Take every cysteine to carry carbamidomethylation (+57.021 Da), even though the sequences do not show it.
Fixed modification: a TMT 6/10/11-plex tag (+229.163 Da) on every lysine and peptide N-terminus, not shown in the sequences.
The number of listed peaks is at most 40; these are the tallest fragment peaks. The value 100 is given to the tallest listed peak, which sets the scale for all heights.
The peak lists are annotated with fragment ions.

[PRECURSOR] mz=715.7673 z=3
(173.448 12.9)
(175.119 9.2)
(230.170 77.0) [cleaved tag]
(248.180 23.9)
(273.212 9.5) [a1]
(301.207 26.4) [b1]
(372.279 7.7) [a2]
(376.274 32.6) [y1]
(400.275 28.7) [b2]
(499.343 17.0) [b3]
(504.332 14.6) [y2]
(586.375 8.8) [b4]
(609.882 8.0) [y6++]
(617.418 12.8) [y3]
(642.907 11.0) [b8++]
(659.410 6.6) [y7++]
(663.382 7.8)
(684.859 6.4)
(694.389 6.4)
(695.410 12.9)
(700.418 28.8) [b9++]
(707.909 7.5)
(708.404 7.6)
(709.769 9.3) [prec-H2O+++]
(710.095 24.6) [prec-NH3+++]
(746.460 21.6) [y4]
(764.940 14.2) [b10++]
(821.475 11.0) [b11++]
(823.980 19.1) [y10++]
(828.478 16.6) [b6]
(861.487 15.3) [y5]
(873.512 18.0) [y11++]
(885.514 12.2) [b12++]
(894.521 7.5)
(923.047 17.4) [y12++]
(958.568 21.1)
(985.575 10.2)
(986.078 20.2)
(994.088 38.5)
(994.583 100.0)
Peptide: AVVSQNVKDELQK - 99%
Formula: C86[13C]12H168N21[15N]3O28; Theoretical neutral mass: 2144.2774 Da; Intensity explained: 62%; Backbone bonds with an ion: 11 of 12; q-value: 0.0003

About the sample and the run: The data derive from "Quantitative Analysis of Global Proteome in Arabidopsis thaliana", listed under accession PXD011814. Sample from Arabidopsis thaliana. The sample: material: seedling. Protein cleavage by trypsin. MS/MS on Q Exactive, fragmentation by HCD.